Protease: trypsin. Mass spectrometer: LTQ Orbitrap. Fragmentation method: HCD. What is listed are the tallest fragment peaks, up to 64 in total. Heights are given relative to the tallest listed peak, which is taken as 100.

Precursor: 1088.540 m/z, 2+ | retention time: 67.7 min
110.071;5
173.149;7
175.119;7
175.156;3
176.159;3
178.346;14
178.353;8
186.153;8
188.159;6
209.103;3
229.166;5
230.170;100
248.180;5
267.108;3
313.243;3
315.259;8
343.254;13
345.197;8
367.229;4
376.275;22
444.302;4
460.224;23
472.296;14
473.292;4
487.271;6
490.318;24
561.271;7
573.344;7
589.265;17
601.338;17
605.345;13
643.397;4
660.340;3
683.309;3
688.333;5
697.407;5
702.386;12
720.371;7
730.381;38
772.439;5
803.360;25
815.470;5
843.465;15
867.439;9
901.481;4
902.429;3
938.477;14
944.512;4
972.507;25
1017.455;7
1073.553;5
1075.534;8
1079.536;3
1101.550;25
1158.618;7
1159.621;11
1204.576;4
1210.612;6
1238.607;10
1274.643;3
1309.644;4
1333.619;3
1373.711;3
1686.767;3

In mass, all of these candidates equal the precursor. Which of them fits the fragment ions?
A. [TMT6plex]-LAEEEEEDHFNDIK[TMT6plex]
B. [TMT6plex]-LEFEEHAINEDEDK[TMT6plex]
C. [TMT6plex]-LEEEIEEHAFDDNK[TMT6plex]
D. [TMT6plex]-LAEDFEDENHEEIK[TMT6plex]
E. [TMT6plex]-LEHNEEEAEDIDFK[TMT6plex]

C, peptide [TMT6plex]-LEEEIEEHAFDDNK[TMT6plex].

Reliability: high
Fragment matches: 110.071 is immonium H | 209.103 is int HA | 230.170 is cleaved tag | 267.108 is int EH | 315.259 is a1 | 343.254 is b1 | 376.275 is y1 | 444.302 is a2 | 472.296 is b2 | 473.292 is y2-NH3 | 490.318 is y2 | 573.344 is a3 | 601.338 is b3 | 605.345 is y3 | 702.386 is a4 | 720.371 is y4 | 730.381 is b4 | 815.470 is a5 | 843.465 is b5 | 867.439 is y5 | 938.477 is y6 | 944.512 is a6 | 972.507 is b6 | 1073.553 is a7 | 1075.534 is y7 | 1079.536 is precursor-H2O^2+ | 1101.550 is b7 | 1204.576 is y8 | 1210.612 is a8 | 1238.607 is b8 | 1309.644 is b9 | 1333.619 is y9 | 1686.767 is b12